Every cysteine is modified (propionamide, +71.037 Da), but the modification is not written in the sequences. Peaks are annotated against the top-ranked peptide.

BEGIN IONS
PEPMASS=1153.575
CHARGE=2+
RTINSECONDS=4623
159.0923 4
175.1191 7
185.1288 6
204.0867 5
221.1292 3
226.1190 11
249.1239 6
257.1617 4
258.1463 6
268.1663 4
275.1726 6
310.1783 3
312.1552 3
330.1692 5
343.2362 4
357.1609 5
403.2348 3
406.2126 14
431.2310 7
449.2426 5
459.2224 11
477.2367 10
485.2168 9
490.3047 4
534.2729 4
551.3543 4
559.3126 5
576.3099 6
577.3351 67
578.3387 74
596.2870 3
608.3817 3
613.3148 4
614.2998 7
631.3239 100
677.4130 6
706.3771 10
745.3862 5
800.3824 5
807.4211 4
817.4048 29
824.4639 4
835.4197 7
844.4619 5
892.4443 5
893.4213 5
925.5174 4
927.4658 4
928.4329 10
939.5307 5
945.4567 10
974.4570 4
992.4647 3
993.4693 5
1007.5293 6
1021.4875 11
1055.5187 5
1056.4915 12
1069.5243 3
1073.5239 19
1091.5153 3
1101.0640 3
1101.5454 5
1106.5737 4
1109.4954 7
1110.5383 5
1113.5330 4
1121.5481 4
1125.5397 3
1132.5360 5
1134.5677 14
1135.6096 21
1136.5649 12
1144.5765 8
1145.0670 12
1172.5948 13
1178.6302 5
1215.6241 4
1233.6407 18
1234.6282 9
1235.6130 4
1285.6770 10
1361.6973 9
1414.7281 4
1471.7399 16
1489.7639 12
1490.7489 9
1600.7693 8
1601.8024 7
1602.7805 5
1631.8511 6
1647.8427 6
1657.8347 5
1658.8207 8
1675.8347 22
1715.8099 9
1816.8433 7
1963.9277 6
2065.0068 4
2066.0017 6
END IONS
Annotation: 275.1726 is y2, 406.2126 is y3, 534.2729 is y4, 631.3239 is y5, 817.4048 is y6, 945.4567 is y7, 1073.5239 is y8, 1172.5948 is y9, 1285.6770 is y10, 1414.7281 is y11, 1471.7399 is y12, 1600.7693 is y13, 1715.8099 is y14, 1816.8433 is y15, 1963.9277 is y16, 343.2362 is b3, 490.3047 is b4, 706.3771 is b6, 835.4197 is b7, 892.4443 is b8, 1021.4875 is b9, 1134.5677 is b10, 1233.6407 is b11, 1361.6973 is b12, 1489.7639 is b13, 745.3862 is b13 2+, 1675.8347 is b14, 257.1617 is y2-H2O, 258.1463 is y2-NH3, 614.2998 is y5-NH3, 800.3824 is y6-NH3, 928.4329 is y7-NH3, 1056.4915 is y8-NH3, 1215.6241 is b11-H2O, 1657.8347 is b14-H2O, 1658.8207 is b14-NH3, 1106.5737 is a10, 1647.8427 is a14, 1144.5765 is prec-H2O 2+, 1145.0670 is prec-NH3 2+, 221.1292 is TF-CO internal, 226.1190 is PQ internal, 249.1239 is TF internal, 357.1609 is PQM internal, 485.2168 is PQMQ internal, 159.0923 is imm(W)
Match: KITFTDEGELVQQWPQMQK [high, 99%]
PTMs: none; Elemental formula: C103H160N26O32S; Matched intensity: 54%; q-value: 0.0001; Taxon: Homo sapiens; Measured neutral mass: 2305.135 Da

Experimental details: The sample was sourced from Homo sapiens. The sample: material: anti-Flag immunoprecipitate from whole-cell lysate; extract: Flag affinity pull-down, SDS-PAGE gel bands. The protease here was trypsin. Instrument and fragmentation method: Q Exactive HF, HCD.